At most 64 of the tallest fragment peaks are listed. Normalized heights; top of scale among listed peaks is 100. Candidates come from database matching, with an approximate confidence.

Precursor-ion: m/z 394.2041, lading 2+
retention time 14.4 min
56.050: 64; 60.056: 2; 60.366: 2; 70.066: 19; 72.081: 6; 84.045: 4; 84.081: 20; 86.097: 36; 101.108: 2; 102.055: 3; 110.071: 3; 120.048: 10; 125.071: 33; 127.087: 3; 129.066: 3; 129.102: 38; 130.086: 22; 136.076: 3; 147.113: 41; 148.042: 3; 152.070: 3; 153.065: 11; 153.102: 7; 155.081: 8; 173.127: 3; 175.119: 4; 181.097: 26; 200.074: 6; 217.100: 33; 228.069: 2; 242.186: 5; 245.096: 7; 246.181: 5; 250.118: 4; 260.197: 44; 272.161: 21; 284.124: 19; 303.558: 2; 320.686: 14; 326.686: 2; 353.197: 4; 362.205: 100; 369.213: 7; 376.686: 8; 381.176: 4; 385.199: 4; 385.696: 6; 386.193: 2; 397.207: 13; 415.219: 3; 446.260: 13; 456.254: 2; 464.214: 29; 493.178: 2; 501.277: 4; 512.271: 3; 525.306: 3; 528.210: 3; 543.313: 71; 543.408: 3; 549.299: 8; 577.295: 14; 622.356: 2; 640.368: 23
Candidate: M(ox)PPGEIK (99%)
Modified residues: oxidation on M1 | Chemical formula: C34H58N8O11S | Theoretical neutral mass: 786.3946 Da | Mass error: -1.2 ppm | Intensity explained: 75% | Taxon: Bos taurus
Matched peaks: Imm-P = 70.066; Imm-E-H2O = 84.045; Imm-K-NH3 = 84.081; Imm-L/I = 86.097; Imm-K = 101.108; Imm-E = 102.055; a1 = 120.048; PG-CO internal = 127.087; y1-H2O = 129.102; y1-NH3 = 130.086; y1 = 147.113; PG internal = 155.081; b2-CH4SO = 181.097; a2 = 217.100; y2-H2O = 242.186; b2 = 245.096; y2 = 260.197; y5++ = 272.161; PGE internal = 284.124; y6++ = 320.686; precursor-CH4SO++ = 362.205; PPGE internal = 381.176; precursor-H2O++ = 385.199; PGEI internal = 397.207; y4 = 446.260; b5-CH4SO = 464.214; y5-H2O = 525.306; b5 = 528.210; y5 = 543.313; b6-CH4SO = 577.295; y6-H2O = 622.356; y6 = 640.368

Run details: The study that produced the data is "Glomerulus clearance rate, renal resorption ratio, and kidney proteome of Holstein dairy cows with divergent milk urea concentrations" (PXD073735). The sample comes from Bos taurus. Sample conditions: strain: German Holstein; material: kidney cortex and medulla; medium: total mixed ration, 15% crude protein. Protein digestion was performed with trypsin. Measured on Q Exactive HF.